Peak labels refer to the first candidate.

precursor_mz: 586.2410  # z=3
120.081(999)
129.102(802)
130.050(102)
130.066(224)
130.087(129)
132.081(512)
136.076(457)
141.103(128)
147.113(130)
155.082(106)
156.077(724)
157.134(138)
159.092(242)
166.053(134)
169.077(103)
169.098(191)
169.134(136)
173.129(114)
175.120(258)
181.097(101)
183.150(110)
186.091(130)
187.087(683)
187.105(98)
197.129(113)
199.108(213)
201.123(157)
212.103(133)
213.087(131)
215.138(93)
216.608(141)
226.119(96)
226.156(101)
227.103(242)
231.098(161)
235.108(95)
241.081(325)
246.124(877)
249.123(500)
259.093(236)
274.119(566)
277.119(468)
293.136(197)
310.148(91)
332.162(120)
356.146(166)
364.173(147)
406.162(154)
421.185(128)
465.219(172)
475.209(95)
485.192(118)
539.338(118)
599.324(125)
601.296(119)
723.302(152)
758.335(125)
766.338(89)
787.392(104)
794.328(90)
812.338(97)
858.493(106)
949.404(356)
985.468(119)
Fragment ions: 156.077 is y1 +H, 293.136 is y2 +H, 364.173 is y3 +A, 465.219 is y4 +T, 723.302 is y6 +EE, 949.404 is y8 +PE, 475.209 is y8^2, 274.119 is b2 +SW, 421.185 is b3 +F, 246.124 is a2, 356.146 is internal EEP, 406.162 is internal FEE, 120.081 is F immonium, 159.092 is W immonium
Sequence: SWFEEEPEEETAHH
Est. probability: 0.99
Formula: C77H101N19O29; Theoretical neutral mass: 1755.7013 Da; Error: -0.0 ppm; Share of listed intensity explained: 35%; Cleavages seen: 8 of 13; Cleavage: one end was not made by the enzyme

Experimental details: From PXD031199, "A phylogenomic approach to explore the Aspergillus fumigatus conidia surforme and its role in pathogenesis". Sample details: material: conidial surface peptides (trypsin shaving); medium: potato dextrose agar. Proteins were cut into peptides with trypsin. The instrument was Q Exactive HF.